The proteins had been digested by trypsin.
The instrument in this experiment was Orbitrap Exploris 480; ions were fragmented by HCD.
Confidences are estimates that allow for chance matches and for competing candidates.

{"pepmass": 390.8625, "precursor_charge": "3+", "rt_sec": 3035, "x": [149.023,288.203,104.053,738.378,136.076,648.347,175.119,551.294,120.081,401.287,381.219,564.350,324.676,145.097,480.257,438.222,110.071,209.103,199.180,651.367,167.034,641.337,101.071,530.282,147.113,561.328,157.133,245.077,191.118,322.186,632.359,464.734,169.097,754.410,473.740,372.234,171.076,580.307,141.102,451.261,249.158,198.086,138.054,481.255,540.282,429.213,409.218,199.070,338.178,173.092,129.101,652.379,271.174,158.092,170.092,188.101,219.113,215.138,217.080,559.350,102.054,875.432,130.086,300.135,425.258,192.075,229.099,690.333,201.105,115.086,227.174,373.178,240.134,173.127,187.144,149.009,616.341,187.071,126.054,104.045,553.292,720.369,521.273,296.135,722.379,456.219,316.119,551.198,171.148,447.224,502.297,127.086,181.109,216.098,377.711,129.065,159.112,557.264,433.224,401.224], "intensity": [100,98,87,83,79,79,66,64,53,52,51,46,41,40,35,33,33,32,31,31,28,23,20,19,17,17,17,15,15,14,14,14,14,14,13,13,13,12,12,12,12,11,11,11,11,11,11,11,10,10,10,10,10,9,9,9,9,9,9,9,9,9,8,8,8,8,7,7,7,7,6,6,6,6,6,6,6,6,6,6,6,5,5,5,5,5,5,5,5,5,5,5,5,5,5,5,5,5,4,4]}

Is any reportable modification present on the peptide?
Negative.

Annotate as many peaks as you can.
E immonium = 102.054 | H immonium = 110.071 | a2 = 145.097 | y1-17 = 158.092 | b2 = 173.092 | y1 = 175.119 | y2-17 = 271.174 | y2 = 288.203 | y6(2+) = 377.711 | y3 = 425.258 | y7-18(2+) = 433.224 | y4 = 540.282 | y5 = 641.337 | y6 = 754.410

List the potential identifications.
TADELTDHLR
Estimated probability: 0.99
Probably co-isolated: LLAHSAELYR [z=3] - b2 = 227.174 | y2 = 338.178 | y3 = 451.261 | y4 = 580.307 | b7 = 722.379 | y6 = 738.378 | y7 = 875.432